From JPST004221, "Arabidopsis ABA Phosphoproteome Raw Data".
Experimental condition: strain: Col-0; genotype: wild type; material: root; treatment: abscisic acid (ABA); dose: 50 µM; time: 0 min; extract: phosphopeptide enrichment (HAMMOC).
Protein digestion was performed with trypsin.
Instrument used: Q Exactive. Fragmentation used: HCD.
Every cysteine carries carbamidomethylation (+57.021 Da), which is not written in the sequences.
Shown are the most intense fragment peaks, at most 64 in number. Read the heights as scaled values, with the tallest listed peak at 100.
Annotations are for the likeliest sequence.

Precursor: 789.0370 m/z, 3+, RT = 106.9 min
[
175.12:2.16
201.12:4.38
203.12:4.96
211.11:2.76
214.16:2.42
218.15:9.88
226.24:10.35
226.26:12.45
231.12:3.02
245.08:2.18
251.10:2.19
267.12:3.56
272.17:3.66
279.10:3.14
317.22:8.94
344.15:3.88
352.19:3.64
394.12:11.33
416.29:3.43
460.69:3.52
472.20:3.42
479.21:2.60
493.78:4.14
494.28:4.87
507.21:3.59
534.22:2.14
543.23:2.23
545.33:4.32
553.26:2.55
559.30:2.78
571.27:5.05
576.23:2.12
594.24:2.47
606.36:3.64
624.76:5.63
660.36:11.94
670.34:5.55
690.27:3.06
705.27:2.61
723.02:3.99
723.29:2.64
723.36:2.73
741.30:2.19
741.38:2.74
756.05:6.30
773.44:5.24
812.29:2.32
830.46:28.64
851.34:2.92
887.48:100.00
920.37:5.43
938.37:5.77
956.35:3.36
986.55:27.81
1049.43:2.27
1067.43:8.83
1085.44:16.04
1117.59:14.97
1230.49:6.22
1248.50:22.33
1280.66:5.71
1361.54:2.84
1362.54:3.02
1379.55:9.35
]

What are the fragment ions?
y2 = 218.15 | y3 = 317.22 | y4 = 416.29 | y5 = 545.33 | y6 = 660.36 | y7 = 773.44 | y8 = 830.46 | y9 = 887.48 | y10 = 986.55 | y10^2+ = 493.78 | y11 = 1117.59 | y11^2+ = 559.30 | y12 = 1280.66 | b2 = 279.10 | b3 = 394.12 | b4 = 507.21 | b5 = 594.24 | b6 = 723.29 | b7 = 851.34 | b8 = 938.37 | b9 = 1085.44 | b10 = 1248.50 | b11 = 1379.55 | y2-NH3 = 201.12 | b5-H2O = 576.23 | b6-H2O = 705.27 | b8-H2O = 920.37 | b9-H2O = 1067.43 | b10-H2O = 1230.49 | b11-H2O = 1361.54 | a2 = 251.10 | a4 = 479.21 | internal-MV-CO = 203.12 | internal-MV = 231.12 | internal-DE = 245.08 | internal-DDL = 344.15 | y10^2+ isotope = 494.28 | b11-H2O isotope = 1362.54

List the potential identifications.
YDDLSEQSFYMVGGIDEVVAK (very high, 99%)

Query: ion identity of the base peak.
m/z 887.48 = y9; the last 9 residues (GGIDEVVAK), charge 1+.

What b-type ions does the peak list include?
b2, b3, b4, b5, b6, b7, b8, b9, b10 and b11.

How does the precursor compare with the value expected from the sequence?
Calculated m/z 789.0350 implies an error of +2.5 ppm.